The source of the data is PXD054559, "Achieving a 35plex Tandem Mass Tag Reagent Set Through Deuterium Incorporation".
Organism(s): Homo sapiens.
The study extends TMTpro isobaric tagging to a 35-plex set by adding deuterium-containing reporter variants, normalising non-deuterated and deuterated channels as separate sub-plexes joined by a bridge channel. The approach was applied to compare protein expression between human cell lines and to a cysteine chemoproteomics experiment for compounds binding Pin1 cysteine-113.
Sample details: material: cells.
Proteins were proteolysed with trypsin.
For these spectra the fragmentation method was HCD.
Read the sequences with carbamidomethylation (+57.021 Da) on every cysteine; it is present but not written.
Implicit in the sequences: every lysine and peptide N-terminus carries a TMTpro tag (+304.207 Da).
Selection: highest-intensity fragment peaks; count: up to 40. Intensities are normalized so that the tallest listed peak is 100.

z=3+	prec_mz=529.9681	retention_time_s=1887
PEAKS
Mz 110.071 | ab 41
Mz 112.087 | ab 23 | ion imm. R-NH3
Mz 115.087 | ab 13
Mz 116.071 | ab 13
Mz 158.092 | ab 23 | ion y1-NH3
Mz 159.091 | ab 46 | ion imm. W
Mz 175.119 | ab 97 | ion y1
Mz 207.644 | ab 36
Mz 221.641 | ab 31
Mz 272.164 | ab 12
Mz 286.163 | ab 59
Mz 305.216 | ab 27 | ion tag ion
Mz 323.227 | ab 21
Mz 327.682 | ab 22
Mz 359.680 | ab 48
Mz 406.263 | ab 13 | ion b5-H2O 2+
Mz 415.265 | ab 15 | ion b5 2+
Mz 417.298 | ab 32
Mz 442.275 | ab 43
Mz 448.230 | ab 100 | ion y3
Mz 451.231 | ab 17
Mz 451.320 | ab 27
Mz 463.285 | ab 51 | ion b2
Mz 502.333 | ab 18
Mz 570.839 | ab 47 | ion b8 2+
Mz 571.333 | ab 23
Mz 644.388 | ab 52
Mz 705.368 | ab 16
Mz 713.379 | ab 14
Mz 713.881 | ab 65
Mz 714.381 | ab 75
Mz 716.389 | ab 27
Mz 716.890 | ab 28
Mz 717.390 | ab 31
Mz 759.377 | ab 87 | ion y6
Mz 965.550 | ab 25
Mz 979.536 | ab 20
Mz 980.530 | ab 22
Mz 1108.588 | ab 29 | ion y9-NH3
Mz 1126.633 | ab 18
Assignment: GTPLRPVDSWR
How sure: 90%
Modified residues: only the fixed ones | Chemical formula: C65[13C]7H115N19[15N]2O19 | Calculated monoisotopic mass: 1586.8854 Da | Matched intensity: 40% | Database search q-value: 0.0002 | Protein: [F-actin]-monooxygenase MICAL2 (MICAL2, O94851) | Position in protein: 623-633 | Organism: Homo sapiens | Neutral mass: 1586.882 Da